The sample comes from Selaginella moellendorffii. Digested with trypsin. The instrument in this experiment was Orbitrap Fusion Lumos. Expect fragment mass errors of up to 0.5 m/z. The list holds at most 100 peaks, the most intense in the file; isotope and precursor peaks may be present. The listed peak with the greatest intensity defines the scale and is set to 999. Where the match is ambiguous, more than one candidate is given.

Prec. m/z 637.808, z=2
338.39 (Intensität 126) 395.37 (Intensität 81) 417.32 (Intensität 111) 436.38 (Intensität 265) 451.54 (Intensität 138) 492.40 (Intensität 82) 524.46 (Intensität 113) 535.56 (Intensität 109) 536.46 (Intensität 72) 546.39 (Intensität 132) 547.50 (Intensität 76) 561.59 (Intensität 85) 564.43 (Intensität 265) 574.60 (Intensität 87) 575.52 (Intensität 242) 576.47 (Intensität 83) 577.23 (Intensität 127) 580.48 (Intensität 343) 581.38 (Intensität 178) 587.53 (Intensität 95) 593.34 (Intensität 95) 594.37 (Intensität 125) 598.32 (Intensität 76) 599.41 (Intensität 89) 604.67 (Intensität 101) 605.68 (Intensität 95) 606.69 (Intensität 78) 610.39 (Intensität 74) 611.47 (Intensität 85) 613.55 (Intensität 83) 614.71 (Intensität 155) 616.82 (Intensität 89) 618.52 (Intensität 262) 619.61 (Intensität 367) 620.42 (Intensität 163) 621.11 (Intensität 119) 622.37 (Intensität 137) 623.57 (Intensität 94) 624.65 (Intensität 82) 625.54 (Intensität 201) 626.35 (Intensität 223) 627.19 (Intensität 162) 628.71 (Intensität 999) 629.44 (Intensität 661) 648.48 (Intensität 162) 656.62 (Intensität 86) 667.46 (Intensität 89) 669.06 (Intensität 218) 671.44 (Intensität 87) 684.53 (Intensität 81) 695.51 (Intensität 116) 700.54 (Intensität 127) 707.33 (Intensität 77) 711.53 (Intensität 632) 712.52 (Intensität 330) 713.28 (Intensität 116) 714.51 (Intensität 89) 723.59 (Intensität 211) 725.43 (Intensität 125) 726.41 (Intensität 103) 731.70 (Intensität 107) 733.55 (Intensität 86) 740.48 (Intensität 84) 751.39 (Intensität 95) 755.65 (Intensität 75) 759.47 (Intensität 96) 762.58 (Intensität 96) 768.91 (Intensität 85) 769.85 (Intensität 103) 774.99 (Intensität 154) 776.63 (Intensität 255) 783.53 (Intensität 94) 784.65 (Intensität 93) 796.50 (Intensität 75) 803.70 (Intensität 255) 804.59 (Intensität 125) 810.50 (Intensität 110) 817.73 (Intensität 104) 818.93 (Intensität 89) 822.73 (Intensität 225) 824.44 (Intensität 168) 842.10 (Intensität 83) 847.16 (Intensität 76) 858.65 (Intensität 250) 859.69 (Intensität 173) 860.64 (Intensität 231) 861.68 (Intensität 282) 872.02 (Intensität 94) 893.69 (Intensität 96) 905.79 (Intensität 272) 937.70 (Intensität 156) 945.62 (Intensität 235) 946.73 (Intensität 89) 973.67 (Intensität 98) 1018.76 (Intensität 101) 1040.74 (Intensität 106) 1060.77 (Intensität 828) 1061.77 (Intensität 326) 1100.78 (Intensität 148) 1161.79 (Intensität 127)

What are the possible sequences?
LTDSFMELYR [0.99]

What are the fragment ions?
precursor-H2O++	628.71
y8+	1060.77
y5+	711.53
y4+	580.48
y5+ isotope	712.52
y8+ isotope	1061.77
b5+	564.43
y6+	858.65
y7+	945.62
y6+ isotope	859.69
b7+	824.44
y3+	451.54
b5-H2O+	546.39
y9+	1161.79
y2+	338.39
b6+	695.51
b4+	417.32
y7+ isotope	946.73
a7+	796.50

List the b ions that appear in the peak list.
b4, b5, b6 and b7.